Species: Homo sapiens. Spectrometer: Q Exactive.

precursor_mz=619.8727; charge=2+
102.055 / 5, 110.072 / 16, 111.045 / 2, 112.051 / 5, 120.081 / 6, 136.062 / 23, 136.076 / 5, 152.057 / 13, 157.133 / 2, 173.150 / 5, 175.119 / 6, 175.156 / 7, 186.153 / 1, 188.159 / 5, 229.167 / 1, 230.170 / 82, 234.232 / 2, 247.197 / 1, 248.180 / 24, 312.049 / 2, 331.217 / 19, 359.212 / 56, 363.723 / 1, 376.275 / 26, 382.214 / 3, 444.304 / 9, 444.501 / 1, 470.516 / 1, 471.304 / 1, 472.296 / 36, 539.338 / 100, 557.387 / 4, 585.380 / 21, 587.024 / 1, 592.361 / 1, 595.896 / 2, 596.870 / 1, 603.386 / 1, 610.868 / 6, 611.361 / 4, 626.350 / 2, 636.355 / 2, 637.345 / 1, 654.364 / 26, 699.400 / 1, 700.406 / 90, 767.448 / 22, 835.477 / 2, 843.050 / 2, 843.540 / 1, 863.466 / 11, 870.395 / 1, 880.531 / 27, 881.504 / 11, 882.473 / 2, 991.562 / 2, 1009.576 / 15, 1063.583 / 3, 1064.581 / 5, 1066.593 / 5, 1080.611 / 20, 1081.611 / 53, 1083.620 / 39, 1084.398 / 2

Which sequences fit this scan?
1. KTKNIDYK(tmt) (confidence 98%)

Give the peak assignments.
imm Y 136.076, intact tag 230.170, y1 376.275, b4 472.296, y2 539.338, b5 585.380, prec-H2O^2 610.868, prec-NH3^2 611.361, y3-H2O 636.355, y3-NH3 637.345, y3 654.364, b6 700.406, y4 767.448, a7 835.477, b7 863.466, y5 881.504, y6-H2O 991.562, y6 1009.576

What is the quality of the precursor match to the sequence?
The expected m/z is 619.8689, making the error +6.1 ppm.

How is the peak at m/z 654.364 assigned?
The peak at m/z 654.364 is the ion y3, which here means the last 3 residues (DYK), charge 1+.

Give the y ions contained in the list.
y1, y2, y3, y4, y5 and y6.